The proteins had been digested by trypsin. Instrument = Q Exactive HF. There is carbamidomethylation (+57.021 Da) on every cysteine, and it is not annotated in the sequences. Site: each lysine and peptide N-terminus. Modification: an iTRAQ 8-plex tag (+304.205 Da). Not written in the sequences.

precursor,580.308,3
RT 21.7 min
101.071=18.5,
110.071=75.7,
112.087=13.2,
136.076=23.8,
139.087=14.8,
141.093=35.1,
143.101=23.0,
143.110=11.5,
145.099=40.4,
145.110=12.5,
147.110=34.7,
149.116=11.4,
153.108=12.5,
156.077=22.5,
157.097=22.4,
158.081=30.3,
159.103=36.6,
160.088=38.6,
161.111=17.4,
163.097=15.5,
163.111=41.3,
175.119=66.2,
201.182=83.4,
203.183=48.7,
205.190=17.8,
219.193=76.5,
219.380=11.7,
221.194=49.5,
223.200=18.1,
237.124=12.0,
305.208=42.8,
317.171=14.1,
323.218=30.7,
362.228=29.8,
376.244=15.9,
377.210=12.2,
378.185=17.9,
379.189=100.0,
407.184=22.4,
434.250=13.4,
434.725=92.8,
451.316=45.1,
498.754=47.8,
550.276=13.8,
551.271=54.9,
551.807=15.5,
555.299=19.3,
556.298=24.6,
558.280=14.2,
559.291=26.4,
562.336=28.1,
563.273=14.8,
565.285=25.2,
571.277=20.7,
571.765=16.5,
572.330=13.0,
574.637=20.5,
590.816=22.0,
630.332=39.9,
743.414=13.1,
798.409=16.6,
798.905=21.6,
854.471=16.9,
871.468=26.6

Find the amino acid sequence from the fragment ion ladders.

Precursor (3+) at m/z 580.308: neutral mass 1737.902 Da.

The y ions, taken from the C-terminus, build up from water plus a proton (19.018):
y1 175.119: +156.101 = R
y? 559.291: +384.172 = an unresolved gap
y? 630.332: +71.041 = A
y? 743.414: +113.082 = L/I
y? 871.468: +128.054 = Q
The whole peptide (MH+) lies 867.44 above the last y ion, matching an unresolved gap

So far the sequence reads <gap 867.44>QLA<gap 384.172>R, with masses in place of the unread parts. L = Leu or Ile.

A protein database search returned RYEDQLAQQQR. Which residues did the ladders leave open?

867.44: (itraq8)-RYED, 867.439 by calculation
384.172: QQQ, 384.176 by calculation
Peptide mass: 1737.906 Da (calculated).

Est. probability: 0.99
Ions assigned:
mz,ion
175.119,y1
559.291,y4
630.332,y5
743.414,y6
871.468,y7
558.280,y9²⁺
377.210,b3²⁺
434.725,b4²⁺
498.754,b5²⁺
555.299,b6²⁺
590.816,b7²⁺
574.637,parent-NH3³⁺
101.071,imm Q
112.087,imm R-NH3
136.076,imm Y